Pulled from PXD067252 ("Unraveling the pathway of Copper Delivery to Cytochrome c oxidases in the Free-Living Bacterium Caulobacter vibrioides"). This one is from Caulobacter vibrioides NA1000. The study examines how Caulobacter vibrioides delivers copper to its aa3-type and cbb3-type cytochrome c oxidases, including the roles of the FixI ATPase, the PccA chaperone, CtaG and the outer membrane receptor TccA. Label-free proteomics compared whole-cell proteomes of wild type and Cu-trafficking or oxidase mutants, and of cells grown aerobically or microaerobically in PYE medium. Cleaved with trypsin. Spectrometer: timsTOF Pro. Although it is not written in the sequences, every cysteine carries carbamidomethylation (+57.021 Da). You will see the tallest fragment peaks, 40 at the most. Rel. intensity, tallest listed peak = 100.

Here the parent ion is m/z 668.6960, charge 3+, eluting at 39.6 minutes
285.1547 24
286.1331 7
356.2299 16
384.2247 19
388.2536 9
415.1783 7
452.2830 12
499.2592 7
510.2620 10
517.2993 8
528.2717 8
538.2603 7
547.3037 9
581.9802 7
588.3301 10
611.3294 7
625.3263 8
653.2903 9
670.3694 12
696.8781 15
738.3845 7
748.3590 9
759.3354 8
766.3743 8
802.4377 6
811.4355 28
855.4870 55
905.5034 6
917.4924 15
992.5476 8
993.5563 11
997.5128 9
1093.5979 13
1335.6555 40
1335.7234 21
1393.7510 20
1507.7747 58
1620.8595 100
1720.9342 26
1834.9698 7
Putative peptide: GLNVLN(deam)GELTHPAVAEALGK 0.98
Mods: deamidation on N6
Monoisotopic mass: 2003.0688 Da
Share of listed intensity explained: 59%
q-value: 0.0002
Protein: Alanine dehydrogenase (CCNA_03689, A0A0H3CC84)
Taxon: Caulobacter vibrioides
Measured neutral mass: 2003.066 Da
Fragment matches: b3 at 285.1547, a4 at 356.2299, b4 at 384.2247, y4 at 388.2536, y5 at 517.2993, y11 2+ at 547.3037, y6 at 588.3301, y7-NH3 at 670.3694, y14 2+ at 696.8781, y9 at 855.4870, y18 2+ at 917.4924, y10 at 992.5476, y11 at 1093.5979, y13 at 1335.7234, y15 at 1507.7747, y16 at 1620.8595